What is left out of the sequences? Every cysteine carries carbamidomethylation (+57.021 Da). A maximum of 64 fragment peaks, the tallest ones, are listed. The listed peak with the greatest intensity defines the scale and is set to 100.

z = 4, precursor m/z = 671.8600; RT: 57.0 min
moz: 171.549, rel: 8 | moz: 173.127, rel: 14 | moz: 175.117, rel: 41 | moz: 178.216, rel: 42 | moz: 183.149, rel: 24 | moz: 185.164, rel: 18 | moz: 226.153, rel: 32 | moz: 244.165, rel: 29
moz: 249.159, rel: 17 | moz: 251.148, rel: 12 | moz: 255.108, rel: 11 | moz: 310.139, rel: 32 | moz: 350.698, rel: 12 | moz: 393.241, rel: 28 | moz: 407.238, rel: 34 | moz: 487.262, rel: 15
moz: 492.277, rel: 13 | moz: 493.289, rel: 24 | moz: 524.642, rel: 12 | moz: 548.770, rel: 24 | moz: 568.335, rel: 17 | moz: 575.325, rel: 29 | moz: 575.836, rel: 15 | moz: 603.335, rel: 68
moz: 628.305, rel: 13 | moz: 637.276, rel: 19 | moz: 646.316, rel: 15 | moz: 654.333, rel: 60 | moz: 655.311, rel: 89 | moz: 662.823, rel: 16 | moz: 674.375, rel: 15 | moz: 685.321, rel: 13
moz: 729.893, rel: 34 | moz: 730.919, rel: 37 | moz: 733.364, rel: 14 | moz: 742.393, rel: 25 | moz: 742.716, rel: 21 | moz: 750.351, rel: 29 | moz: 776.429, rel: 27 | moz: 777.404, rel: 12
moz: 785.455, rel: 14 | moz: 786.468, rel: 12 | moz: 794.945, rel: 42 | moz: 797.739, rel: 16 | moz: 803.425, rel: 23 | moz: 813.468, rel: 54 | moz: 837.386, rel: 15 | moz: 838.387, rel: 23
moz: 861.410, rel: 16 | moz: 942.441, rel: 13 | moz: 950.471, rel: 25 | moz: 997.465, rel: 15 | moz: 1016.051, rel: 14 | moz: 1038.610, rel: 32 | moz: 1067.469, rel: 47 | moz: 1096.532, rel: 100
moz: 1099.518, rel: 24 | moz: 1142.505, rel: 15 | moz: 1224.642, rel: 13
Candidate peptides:
1. RGFNKPIPKPPDLQPGSSNHGISLQ, 90%
PTMs: none; Formula: C119H190N36O35; Precursor error: -3.2 ppm; Intensity explained: 36%; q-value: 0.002; Peptide ends: one end was not made by the enzyme
Explained peaks:
1096.532,y_11
548.770,y_11++
603.335,b_5
350.698,b_6++
813.468,b_7
407.238,b_7++
1038.610,b_9
568.335,b_10++
674.375,b_12++
730.919,b_13++
794.945,b_14++
1016.051,b_19++
742.393,b_21+++
838.387,y_8-NH3
310.139,int PPD
487.262,int FNKP

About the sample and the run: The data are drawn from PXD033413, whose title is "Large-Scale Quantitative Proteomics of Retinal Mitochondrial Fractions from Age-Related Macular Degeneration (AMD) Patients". The origin of the sample is Homo sapiens. The peptides result from digestion with trypsin. The experiment used Orbitrap Fusion Lumos as its mass spectrometer.